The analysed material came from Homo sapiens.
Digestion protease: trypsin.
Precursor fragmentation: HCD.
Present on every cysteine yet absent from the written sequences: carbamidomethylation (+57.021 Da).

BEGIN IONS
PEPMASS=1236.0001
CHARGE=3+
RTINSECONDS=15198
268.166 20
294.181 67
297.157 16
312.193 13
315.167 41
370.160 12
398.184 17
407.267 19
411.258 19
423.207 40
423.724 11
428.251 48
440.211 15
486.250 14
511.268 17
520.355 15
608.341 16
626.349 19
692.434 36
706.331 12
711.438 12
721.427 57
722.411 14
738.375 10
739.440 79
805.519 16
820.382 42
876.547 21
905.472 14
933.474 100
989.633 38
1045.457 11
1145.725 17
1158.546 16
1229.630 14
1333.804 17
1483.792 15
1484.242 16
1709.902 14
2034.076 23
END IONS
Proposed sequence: VSQLPTLPPPMPWNLPAGVDCTTSGVLALTALLFK at M+1
Confidence in the match: 85%
Mods: only the fixed ones
Calculated mass: 3703.9721 Da
Share of listed intensity explained: 69%
Source protein: Splicing factor, arginine/serine-rich 19 (SCAF1, Q9H7N4)
Location: 1078-1112
Taxon: Homo sapiens
Order not fixed by the main ion series: V1-Q3, P5-T6, P8-L15, P16-V19, D20-T22, T23-S24, G25-V26, T30-A31, F34-K35
Identified fragments: b7 739.440, y2 294.181, b7-H2O 721.427, b4 428.251, b3 315.167, internal-PPPM 423.207, y9 989.633, y6 692.434, y20 2034.076, y8 876.547, y3 407.267, b6 626.349, internal-PWN 398.184, y13 1333.804, y11 1145.725, internal-PWNL 511.268, b6-H2O 608.341, y7 805.519, b3-H2O 297.157, y28²⁺ 1483.792, internal-PAGVD 440.211, y4 520.355, y16 1709.902, b7-NH3 722.411, internal-LPT 312.193, a7 711.438